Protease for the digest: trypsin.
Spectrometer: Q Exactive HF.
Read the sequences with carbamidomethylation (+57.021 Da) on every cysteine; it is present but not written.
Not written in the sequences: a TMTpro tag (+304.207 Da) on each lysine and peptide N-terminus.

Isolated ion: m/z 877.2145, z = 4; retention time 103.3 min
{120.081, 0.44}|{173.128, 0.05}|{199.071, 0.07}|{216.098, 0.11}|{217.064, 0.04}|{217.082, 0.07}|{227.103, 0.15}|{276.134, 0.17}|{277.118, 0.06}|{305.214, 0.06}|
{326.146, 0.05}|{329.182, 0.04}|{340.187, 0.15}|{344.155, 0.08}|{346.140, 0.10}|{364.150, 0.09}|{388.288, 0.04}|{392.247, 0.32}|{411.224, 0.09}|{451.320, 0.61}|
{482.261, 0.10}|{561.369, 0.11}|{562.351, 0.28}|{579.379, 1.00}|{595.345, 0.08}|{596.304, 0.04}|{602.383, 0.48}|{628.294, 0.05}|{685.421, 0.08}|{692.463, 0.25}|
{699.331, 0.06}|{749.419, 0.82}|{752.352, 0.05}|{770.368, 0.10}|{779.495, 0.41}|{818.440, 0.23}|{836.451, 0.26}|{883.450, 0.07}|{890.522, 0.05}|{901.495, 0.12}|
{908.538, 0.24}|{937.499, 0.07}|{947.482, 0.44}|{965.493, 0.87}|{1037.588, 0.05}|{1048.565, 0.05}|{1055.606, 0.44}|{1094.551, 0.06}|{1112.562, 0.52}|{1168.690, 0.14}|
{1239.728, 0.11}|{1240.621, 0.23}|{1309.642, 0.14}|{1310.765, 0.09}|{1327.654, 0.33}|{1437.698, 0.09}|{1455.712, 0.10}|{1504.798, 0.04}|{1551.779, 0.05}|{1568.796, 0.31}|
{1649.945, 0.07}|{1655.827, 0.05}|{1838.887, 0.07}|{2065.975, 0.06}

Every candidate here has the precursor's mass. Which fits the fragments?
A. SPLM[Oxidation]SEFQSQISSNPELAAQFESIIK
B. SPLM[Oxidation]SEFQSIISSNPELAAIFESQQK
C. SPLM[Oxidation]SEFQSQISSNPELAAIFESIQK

Answer: C (SPLM[Oxidation]SEFQSQISSNPELAAIFESIQK). Series b and y, matched ions: 16 for A, 10 for B and 21 for C.

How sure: near certain, 99%
Annotated peaks:
y2: 579.379
b6: 965.493
b4: 749.419
y1: 451.320
b7: 1112.562
b3: 602.383
imm. F: 120.081
b6-18: 947.482
y6: 1055.606
y4: 779.495
b9: 1327.654
b1: 392.247
b11: 1568.796
y2-17: 562.351
b5: 836.451
y3: 692.463
y5: 908.538
b5-18: 818.440
b8: 1240.621
int(FQ): 276.134
int(PEL): 340.187
int(PE): 227.103
b9-18: 1309.642
y7: 1168.690
b6-64: 901.495
y8: 1239.728
int(QS): 216.098
y2-18: 561.369
int(SEF-18): 346.140
int(PELAA): 482.261
b10: 1455.712
int(PELA): 411.224
b10-18: 1437.698
int(SEF): 364.150
y9: 1310.765
int(QSQ): 344.155
int(PELAAI): 595.345
b4-64: 685.421
a6: 937.499
int(SE-18): 199.071
int(SE): 217.082
b14-18: 1838.887
y12: 1649.945
b16-17: 2065.975
int(EF): 277.118
b7-18: 1094.551
whole tag: 305.214
b11-17: 1551.779
b7-64: 1048.565
y6-18: 1037.588
y5-18: 890.522
int(QSQ-18): 326.146
b12: 1655.827
int(SQI): 329.182
b11-64: 1504.798